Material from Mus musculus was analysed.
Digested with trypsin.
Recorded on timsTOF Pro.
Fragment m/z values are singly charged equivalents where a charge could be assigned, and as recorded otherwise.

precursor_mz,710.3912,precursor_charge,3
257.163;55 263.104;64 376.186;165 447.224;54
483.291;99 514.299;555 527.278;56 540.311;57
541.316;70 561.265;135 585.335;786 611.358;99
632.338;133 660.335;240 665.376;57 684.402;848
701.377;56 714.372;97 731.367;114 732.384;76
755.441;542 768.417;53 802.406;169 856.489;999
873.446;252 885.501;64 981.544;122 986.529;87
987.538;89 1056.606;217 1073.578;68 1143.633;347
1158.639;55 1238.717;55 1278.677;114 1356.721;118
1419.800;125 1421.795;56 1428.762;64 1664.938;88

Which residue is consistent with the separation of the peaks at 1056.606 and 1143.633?
Observed difference: 87.027. Matching residue: serine (S). Residue mass: 87.032.

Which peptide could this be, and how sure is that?
DFLAGGVAAAISK(+72.02)TAVAPIER (probable)

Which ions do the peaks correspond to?
514.299 [y4] | 585.335 [y5] | 684.402 [y6] | 755.441 [y7] | 856.489 [y8] | 1056.606 [y9] | 1143.633 [y10] | 263.104 [b2] | 376.186 [b3] | 447.224 [b4] | 561.265 [b6] | 660.335 [b7] | 731.367 [b8] | 802.406 [b9] | 873.446 [b10] | 986.529 [b11] | 1238.717 [y11-H2O] | 1664.938 [y17-H2O] | 1356.721 [b14-H2O] | 714.372 [b15-H2O²⁺] | 632.338 [a7] | 987.538 [b11 iso1]